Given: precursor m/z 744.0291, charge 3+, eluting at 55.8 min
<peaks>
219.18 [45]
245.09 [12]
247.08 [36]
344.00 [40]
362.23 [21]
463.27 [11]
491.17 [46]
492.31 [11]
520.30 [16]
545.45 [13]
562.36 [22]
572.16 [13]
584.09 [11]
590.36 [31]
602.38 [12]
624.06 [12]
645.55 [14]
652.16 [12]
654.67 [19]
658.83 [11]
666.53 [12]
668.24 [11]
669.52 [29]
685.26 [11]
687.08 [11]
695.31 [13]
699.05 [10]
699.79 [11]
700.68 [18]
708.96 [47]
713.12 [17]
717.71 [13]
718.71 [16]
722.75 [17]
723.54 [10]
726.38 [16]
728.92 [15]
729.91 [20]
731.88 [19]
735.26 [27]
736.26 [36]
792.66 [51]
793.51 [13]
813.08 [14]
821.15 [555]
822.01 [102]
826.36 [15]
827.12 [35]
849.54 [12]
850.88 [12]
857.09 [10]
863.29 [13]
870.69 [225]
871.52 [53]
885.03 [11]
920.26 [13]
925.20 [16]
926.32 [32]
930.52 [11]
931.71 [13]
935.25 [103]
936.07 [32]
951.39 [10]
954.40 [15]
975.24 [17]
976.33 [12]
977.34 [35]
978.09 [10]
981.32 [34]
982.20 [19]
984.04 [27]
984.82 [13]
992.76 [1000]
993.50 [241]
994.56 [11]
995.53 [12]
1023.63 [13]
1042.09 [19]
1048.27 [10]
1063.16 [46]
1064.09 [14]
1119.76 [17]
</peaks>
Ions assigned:
m/z 669.52: y11(2+)
m/z 792.66: y13(2+)
m/z 821.15: y14(2+)
m/z 870.69: y15(2+)
m/z 935.25: y16(2+)
m/z 992.76: y17(2+)
m/z 247.08: b2
m/z 362.23: b3
m/z 491.17: b4
m/z 590.36: b5
m/z 344.00: b3-H2O
m/z 219.18: a2
m/z 492.31: b4+i
Peptide call: FVDEVGDMYETNIDSVLKR (prob. 99%)
Molecular formula: C97H152N24O34S; Theoretical neutral mass: 2229.0623 Da; Precursor error: +1.4 ppm; Matched intensity: 59%; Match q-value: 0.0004; Residues the ladder does not order: F1-V2, D7-M8, Y9-R19

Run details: Sample: Trypanosoma brucei brucei TREU927. Sample details: strain: TREU927; material: affinity-purified mitoribosomal small subunit assembly intermediate. The digest was prepared with trypsin. Tandem mass spectra were obtained on LTQ Orbitrap Elite. Fragments were measured at unit resolution, so match them within 0.5 m/z.